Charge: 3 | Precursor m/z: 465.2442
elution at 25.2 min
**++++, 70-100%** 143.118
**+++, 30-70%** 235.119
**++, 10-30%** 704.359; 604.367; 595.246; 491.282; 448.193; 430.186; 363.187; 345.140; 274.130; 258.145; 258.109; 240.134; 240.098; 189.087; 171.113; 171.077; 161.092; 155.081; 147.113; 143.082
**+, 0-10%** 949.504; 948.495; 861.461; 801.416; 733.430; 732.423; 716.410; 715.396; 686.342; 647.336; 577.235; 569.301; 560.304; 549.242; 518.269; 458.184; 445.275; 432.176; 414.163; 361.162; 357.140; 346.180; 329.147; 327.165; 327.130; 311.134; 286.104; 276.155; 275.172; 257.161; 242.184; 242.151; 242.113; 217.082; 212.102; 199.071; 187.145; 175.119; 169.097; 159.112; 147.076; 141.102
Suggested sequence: AVSTSSEQLKSEK (0.99)
Modified residues: none
Formula: C57H100N16O24
Bond coverage: 11 of 12
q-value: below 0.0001
From protein: Calpastatin (CAST, A0A3Q2LD09)
Location: 151-163
Species: Equus caballus
Order not shown by the fragments: A1-V2
Matched peaks: a2 = 143.118; y1 = 147.113; b2 = 171.113; b3-H2O = 240.134; b3 = 258.145; y2 = 276.155; int SEQ-H2O = 327.130; int SEQ = 345.140; y3 = 363.187; y4 = 491.282; y9²⁺ = 518.269; y5 = 604.367; y6-NH3 = 715.396; y6 = 732.423; y7 = 861.461; y8 = 948.495
Likely co-fragmented peptide: HPGSSEPGSDGLQK, 3+, precursor 465.89. Ions: b2 = 235.119; y2 = 275.172; y4 = 445.275; y5 = 560.304; b6 = 595.246; y6 = 647.336; y7 = 704.359

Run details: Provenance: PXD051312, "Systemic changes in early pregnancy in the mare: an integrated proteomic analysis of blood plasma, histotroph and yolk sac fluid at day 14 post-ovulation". The sample analysed here came from Equus caballus. The study examines systemic proteome changes in early equine pregnancy by comparing blood plasma from pregnant and non-pregnant Thoroughbred mares at day 14 after ovulation. Plasma results were aligned with proteomes of uterine fluid (histotroph) and conceptus yolk sac fluid from 14-day pregnant mares. Digest: trypsin. How were the ions fragmented? By HCD.